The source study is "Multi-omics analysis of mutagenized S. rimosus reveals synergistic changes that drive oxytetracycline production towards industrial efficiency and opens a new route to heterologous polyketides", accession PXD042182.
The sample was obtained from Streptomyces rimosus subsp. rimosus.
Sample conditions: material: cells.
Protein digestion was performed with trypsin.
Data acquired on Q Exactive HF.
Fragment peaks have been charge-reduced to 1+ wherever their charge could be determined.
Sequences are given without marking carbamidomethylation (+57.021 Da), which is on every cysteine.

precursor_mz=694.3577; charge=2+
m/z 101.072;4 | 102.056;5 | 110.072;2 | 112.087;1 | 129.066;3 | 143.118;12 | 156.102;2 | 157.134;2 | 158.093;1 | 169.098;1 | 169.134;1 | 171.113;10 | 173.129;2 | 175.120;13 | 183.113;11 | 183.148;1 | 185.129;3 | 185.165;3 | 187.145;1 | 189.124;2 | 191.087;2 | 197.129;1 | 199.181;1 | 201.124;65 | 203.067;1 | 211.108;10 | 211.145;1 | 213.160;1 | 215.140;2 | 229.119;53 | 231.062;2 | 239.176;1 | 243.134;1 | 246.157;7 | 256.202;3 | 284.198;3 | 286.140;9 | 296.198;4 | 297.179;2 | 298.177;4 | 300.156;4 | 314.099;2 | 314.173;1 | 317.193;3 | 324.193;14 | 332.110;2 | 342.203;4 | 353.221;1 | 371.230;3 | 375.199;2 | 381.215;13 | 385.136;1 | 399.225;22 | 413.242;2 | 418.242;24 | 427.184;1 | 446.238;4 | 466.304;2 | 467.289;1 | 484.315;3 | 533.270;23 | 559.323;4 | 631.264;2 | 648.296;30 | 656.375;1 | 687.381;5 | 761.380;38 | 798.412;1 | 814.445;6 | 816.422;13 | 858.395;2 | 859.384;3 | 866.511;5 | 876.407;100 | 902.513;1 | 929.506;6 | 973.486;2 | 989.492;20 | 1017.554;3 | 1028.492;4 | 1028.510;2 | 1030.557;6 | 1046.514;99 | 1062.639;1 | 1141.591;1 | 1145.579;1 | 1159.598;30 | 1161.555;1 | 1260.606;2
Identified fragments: 102.056 a1 | 112.087 immonium R-NH3 | 143.118 int. IG-CO | 158.093 y1-NH3 | 171.113 int. IG | 175.120 y1 | 185.165 int. VI-CO | 201.124 a2 | 203.067 int. DD-CO | 211.108 b2-H2O | 213.160 int. VI | 229.119 b2 | 231.062 int. DD | 246.157 y2 | 284.198 int. IGI | 286.140 int. GID | 314.099 int. DDT-H2O | 317.193 y3 | 324.193 b3-H2O | 332.110 int. DDT | 342.203 b3 | 371.230 a4 | 381.215 b4-H2O | 399.225 b4 | 418.242 y4 | 533.270 y5 | 631.264 y6-NH3 | 648.296 y6 | 761.380 y7 | 858.395 y8-H2O | 859.384 y8-NH3 | 876.407 y8 | 989.492 y9 | 1046.514 y10 | 1141.591 y11-H2O | 1159.598 y11
Possible peptides:
1. EVIGIDIDDTAAR: high
Chemical formula: C58H98N16O23; Matched intensity: 81%; Bonds covered: 11 of 12; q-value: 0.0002; Source protein: 3-hydroxybutyryl-CoA dehydrogenase (mmgB1, A0ABY3YV66); Protein's organism: Streptomyces rimosus; Order not fixed by the main ion series: E1-V2